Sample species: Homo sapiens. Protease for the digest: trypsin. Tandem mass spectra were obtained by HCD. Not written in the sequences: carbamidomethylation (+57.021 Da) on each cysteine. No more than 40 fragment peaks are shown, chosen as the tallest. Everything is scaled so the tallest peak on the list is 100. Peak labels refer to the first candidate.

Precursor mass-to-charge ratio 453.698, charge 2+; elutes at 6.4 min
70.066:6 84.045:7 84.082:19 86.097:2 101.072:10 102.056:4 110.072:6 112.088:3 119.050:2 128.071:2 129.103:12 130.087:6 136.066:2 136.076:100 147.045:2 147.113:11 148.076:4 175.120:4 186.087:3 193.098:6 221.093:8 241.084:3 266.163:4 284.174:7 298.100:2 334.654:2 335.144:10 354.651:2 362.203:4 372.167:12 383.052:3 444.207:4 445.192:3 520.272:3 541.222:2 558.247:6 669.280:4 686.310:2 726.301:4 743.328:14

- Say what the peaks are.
  147.113 y1
284.174 y2
444.207 y3
558.247 y4
686.310 y5
743.328 y6
372.167 y6^2
221.093 b2
129.103 y1-18
130.087 y1-17
266.163 y2-18
541.222 y4-17
669.280 y5-17
335.144 y5-17^2
726.301 y6-17
193.098 a2
445.192 precursor-17^2
186.087 int. GQ
298.100 int. CH
84.045 imm. Q-17
84.082 imm. K-17
101.072 imm. Q
110.072 imm. H
136.076 imm. Y

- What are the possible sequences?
  YGQNCHK - 99%

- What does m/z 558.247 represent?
  m/z 558.247 represents y4, namely the last 4 residues (NCHK), charge 1+.

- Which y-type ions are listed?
  y1, y2, y3, y4, y5 and y6.